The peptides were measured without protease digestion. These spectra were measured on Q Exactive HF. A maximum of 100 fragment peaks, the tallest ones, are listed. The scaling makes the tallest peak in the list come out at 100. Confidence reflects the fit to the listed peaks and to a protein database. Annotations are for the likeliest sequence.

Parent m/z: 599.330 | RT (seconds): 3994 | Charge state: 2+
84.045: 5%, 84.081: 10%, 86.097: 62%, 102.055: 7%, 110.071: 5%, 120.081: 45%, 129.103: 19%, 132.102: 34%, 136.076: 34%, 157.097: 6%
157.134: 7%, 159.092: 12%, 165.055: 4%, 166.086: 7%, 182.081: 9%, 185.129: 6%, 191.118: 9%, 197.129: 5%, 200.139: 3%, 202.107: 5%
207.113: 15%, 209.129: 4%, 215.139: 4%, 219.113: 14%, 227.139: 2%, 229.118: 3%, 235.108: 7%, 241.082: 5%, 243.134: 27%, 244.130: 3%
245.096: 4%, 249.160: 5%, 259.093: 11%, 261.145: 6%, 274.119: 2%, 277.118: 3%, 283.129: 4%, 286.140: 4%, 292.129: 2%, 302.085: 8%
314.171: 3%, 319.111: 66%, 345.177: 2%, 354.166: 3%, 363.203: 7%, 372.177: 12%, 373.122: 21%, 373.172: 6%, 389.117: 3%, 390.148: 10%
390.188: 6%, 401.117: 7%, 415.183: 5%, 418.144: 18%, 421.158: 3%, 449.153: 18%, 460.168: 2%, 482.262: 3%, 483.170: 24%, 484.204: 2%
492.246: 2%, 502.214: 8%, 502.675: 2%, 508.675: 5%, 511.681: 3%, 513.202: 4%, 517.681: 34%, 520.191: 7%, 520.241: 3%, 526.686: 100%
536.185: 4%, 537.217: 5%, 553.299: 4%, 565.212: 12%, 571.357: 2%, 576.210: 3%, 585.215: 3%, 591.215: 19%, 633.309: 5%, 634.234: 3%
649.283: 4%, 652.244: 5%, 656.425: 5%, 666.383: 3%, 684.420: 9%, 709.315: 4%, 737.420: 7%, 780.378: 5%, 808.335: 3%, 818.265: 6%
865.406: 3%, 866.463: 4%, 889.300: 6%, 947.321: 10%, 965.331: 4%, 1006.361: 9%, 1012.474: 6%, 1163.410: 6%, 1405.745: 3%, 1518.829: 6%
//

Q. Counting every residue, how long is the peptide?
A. The peptide is 11 residues long.

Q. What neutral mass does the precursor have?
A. 1196.645 Da, the result of (m/z minus 1.00728) times 2.

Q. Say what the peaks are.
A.
- 182.081: y(1) +Y
- 283.129: y(2) +T
- 354.166: y(3) +A
- 482.262: y(4) +K
- 553.299: y(5) +A
- 666.383: y(6) +L
- 737.420: y(7) +A
- 866.463: y(8) +E
- 219.113: b(2) +FA
- 191.118: a(2)
- 314.171: int AIE
- 84.045: imm(E-H2O)
- 84.081: imm(K-NH3)
- 86.097: imm(L/I)
- 102.055: imm(E)
- 120.081: imm(F)
- 136.076: imm(Y)

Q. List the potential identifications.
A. FAIEALAKATY (95%)

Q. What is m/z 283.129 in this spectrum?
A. mz=283.129; ion=y(2); description=the last 2 residues (TY), charge 1+

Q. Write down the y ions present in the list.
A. y1, y2, y3, y4, y5, y6, y7 and y8.

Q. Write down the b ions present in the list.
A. b2.